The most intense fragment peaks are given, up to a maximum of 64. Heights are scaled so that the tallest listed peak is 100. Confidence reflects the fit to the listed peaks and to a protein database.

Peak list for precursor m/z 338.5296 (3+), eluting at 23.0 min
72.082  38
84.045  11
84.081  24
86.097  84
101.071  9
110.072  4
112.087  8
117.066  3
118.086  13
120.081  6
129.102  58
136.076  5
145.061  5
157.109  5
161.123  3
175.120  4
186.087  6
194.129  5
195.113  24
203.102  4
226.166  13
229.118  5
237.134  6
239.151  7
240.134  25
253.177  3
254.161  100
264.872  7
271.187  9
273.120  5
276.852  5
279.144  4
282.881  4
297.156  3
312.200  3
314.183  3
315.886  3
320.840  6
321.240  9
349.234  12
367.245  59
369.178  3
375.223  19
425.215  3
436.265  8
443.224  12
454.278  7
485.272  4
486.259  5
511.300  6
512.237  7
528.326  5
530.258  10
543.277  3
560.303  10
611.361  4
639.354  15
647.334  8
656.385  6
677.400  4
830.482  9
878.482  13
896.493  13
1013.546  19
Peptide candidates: {"RPISGQKEV": "99%"}
Modifications: none; Monoisotopic mass: 1012.5665 Da; Precursor mass error: +0.4 ppm; Backbone bonds with an ion: 6 of 8; Taxon: Homo sapiens; Precursor neutral mass: 1012.567 Da
Explained peaks: 118.086 = y1 +V, 375.223 = y3 +KE, 560.303 = y5 +GQ, 647.334 = y6 +S, 254.161 = b2 +RP, 367.245 = b3 +I, 454.278 = b4 +S, 511.300 = b5 +G, 639.354 = b6 +Q, 896.493 = b8 +KE, 229.118 = y2-H2O, 485.272 = y4-H2O, 486.259 = y4-NH3, 543.277 = y5-NH3, 237.134 = b2-NH3, 349.234 = b3-H2O, 175.120 = b3-H2O 2+, 436.265 = b4-H2O, 878.482 = b8-H2O, 226.166 = a2, 611.361 = a6, 117.066 = int SG-CO, 145.061 = int SG, 186.087 = int GQ, 273.120 = int SGQ, 314.183 = int GQK, 443.224 = int GQKE, 72.082 = imm(V), 84.045 = imm(E-H2O), 84.081 = imm(K-NH3), 86.097 = imm(L/I), 101.071 = imm(Q), 112.087 = imm(R-NH3)

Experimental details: This sample is of Homo sapiens origin. Sample details: extract: MHC class I immunoprecipitated peptides. The workflow contained no protease digestion step. The peptides were measured on orbitrap.